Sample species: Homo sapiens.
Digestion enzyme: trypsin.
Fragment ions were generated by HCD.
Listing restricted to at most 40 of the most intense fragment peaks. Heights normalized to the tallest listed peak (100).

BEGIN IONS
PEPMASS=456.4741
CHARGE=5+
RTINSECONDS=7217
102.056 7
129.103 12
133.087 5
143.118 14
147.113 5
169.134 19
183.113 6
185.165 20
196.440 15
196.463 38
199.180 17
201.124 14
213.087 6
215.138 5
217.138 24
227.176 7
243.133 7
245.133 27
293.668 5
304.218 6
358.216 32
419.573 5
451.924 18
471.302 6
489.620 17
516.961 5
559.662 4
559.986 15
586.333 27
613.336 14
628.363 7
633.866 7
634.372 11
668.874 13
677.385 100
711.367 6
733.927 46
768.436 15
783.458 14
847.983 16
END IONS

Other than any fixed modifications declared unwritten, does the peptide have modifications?
No modifications to list.

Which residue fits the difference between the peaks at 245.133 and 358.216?
Subtraction gives 113.083, which matches the residue mass of leucine or isoleucine (L/I) (113.084).

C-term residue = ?
Lysine (K).

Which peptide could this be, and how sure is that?
LMLLLEVISGERLPKPERGK
Estimated probability: 99%

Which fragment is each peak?
E immonium at 102.056; y1-18 at 129.103; y1 at 147.113; int(IS-18) at 183.113; int(LL-28) at 199.180; int(IS) at 201.124; int(LE-28) at 215.138; a2 at 217.138; int(LL) at 227.176; int(LE) at 243.133; b2 at 245.133; y5^2+ at 293.668; b3 at 358.216; y12^3+ at 451.924; b4 at 471.302; y13^3+ at 489.620; y5 at 586.333; y11^2+ at 633.866; y12^2+ at 677.385; y13^2+ at 733.927; y14^2+ at 783.458; y15^2+ at 847.983